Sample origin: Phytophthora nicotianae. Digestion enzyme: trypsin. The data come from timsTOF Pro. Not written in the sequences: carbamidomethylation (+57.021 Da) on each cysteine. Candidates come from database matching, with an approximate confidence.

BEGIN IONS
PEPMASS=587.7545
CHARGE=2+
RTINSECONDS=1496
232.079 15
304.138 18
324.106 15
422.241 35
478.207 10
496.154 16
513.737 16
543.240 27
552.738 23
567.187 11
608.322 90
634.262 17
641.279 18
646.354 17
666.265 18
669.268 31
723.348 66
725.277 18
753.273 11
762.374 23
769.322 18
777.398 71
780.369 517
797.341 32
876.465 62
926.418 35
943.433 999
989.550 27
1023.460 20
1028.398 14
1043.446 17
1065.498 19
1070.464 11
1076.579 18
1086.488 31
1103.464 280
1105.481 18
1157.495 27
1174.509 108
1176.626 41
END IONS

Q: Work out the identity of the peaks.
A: 422.24 y3 +FQK | 608.32 y4 +W | 723.35 y5 +D | 780.37 y6 +G | 943.43 y7 +Y | 1103.46 y8 +C | 232.08 b2 +AC | 567.19 b5 +YGD | 753.27 b6 +W | 1028.40 b8 +FQ | 725.28 a6 | 1174.51 parent | 496.15 int(CYGD)

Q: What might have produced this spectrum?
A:
1) ACYGDWFQK - very high, 99%

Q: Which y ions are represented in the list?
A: y3, y4, y5, y6, y7 and y8.

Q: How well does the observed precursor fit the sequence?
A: Computed m/z 587.7529, giving +2.7 ppm error.

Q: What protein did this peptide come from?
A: Elicitin protein SOL2C-D-E (AM587_10014424, W2GDH4), residues 15 to 23.

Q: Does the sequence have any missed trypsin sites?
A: None.